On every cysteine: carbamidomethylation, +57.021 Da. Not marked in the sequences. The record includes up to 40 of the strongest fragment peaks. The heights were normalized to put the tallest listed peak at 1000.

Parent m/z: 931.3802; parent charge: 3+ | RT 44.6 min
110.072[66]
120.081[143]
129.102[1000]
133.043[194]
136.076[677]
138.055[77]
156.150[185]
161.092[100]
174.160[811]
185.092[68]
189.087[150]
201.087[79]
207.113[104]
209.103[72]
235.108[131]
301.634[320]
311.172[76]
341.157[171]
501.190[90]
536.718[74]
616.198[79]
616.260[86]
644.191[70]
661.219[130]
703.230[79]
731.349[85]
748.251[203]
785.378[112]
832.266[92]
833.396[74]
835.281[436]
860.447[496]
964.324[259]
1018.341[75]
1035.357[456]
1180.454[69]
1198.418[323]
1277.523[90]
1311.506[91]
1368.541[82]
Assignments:
- y3, 341.157
- y4, 501.190
- y5, 661.219
- y6, 748.251
- y7, 835.281
- y8, 964.324
- y9, 1035.357
- y10, 1198.418
- y11, 1311.506
- b2, 189.087
- b12, 1368.541
- y5-NH3, 644.191
- y9-NH3, 1018.341
- a2, 161.092
- PS internal, 185.092
- AE internal, 201.087
- YA-CO internal, 207.113
- HA internal, 209.103
- YA internal, 235.108
- PSSETN internal, 616.260
- H immonium, 110.072
- F immonium, 120.081
- C(cam) immonium, 133.043
- Y immonium, 136.076
Hits:
* STPSSETNFQECLLYAESSCCHAN, 90%
Molecular formula: C113H170N32O45S3; Precursor mass error: +1.0 ppm; Intensity explained: 53%; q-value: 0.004; Peptide ends: one end was not made by the enzyme; Residues the ladder does not order: S1-T2, P3-C12, H22-N24

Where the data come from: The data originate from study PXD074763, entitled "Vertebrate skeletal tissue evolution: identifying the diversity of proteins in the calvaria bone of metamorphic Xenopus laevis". Origin (species): Xenopus laevis. The study characterises the protein composition of calvaria (frontoparietal) bone from metamorphic Xenopus laevis tadpoles, to compare variation between sister proteins produced by gene duplication. Bone matrix proteins were extracted sequentially with guanidine (E1) and then EDTA (E2) and analysed by shotgun proteomics. Recorded for this sample: material: calvaria bone (frontoparietal); time: stage NF60 (metamorphic tadpole). Enzymatic digestion was performed using trypsin. Spectra were acquired by HCD fragmentation; the instrument was Q Exactive HF-X.